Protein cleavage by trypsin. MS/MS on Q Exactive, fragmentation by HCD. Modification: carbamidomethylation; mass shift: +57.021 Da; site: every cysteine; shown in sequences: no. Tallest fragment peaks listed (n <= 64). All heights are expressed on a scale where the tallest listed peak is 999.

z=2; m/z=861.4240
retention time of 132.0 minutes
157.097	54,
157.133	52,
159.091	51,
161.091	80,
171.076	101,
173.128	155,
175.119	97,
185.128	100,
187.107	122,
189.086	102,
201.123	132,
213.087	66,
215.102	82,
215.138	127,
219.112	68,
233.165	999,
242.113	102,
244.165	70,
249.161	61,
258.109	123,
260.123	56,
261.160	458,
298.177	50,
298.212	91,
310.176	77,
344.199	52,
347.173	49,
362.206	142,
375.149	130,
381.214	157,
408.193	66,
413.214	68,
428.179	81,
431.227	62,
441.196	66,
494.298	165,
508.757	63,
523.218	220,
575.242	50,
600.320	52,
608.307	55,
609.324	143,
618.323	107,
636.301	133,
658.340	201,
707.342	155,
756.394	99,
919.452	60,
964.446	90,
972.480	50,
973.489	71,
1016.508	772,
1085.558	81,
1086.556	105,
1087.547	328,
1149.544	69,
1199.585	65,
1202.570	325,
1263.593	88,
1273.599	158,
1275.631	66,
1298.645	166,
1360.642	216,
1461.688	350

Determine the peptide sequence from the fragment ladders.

A precursor at m/z 861.4240 with charge 2+ means a neutral mass of 1720.833 Da.

y series (read from the C-terminus; start 19.018, water plus a proton):
y2 310.176: +291.158 = possibly K + Y
y3 381.214: +71.038 = A
y4 494.298: +113.084 = L/I
y5 609.324: +115.026 = D
y6 756.394: +147.070 = F
y7 919.452: +163.058 = Y
y8 1016.508: +97.056 = P
y9 1087.547: +71.039 = A
y10 1202.570: +115.023 = D
y11 1273.599: +71.029 = A
y12 1360.642: +87.043 = S
y13 1461.688: +101.046 = T
Last y -> MH+ (whole peptide): 260.15 = possibly F + L/I

b series, read from the N-terminus, beginning at a proton (1.007):
b2 261.160: +260.153 = possibly F + L/I
b3 362.206: +101.046 = T

These singly charged ions give only part of the sequence: (260.153 Da)TSADAPYFDLA(291.158 Da). I and L are not distinguished.

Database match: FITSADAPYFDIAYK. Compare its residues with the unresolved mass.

- FI: calculated 260.152, observed 260.153
- YK: calculated 291.158, observed 291.158
Peptide mass: 1720.835 Da (calculated).

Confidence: 99%
Annotated peaks: 157.133 -> internal IA-28, 161.091 -> internal TS-28, 171.076 -> internal TS-18, 185.128 -> internal IA, 189.086 -> internal TS, 215.138 -> internal IT, 233.165 -> a2, 242.113 -> internal TSA-18, 258.109 -> internal ADA, 260.123 -> internal TSA, 261.160 -> b2, 310.176 -> y2, 344.199 -> b3-18, 362.206 -> b3, 375.149 -> internal TSAD, 381.214 -> y3, 408.193 -> internal PYF, 431.227 -> b4-18, 494.298 -> y4, 508.757 -> y8^2, 523.218 -> internal PYFD, 609.324 -> y5, 636.301 -> internal PYFDI, 707.342 -> internal PYFDIA, 756.394 -> y6, 919.452 -> y7, 1016.508 -> y8, 1087.547 -> y9, 1202.570 -> y10, 1273.599 -> y11, 1360.642 -> y12, 1461.688 -> y13